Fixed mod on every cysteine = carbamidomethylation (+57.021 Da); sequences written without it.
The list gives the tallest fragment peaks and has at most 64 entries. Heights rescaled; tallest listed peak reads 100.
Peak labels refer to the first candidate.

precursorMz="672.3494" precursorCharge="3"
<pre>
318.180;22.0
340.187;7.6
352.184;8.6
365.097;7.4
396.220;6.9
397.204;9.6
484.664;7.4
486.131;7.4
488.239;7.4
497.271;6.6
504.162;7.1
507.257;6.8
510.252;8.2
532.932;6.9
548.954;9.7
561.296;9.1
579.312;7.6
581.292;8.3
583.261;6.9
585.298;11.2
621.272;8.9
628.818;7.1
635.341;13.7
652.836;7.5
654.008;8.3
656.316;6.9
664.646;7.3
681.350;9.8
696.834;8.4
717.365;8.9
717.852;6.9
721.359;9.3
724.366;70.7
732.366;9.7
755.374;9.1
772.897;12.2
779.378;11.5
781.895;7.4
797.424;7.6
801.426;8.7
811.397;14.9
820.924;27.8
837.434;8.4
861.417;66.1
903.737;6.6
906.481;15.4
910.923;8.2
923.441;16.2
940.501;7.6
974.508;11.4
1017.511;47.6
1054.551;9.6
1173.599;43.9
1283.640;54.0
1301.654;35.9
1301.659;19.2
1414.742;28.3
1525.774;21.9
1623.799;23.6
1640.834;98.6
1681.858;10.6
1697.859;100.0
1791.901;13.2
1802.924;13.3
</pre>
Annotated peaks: 561.296 = y5 | 724.366 = y6 | 861.417 = y7 | 1017.511 = y9 | 1173.599 = y11 | 1301.659 = y12 | 1414.742 = y13 | 1640.834 = y15 | 820.924 = y15 2+ | 1697.859 = y16 | 318.180 = b3 | 1525.774 = b15 | 1283.640 = y12-H2O | 1623.799 = y15-NH3 | 340.187 = int PEI
Call: GFIGPEIQGVGVHYAQTNK
Conf.: almost certain
Modified residues: none
Error: -0.4 ppm
Explained intensity: 57%
Bond coverage: 10 of 18
Precursor neutral mass: 2014.026 Da
Residues whose order the peaks leave open: G1-I3, P5-E6, G9-V10, G11-V12, Q16-K19

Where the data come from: Proteins were cut into peptides with trypsin. Measurements were performed with timsTOF Pro as the instrument.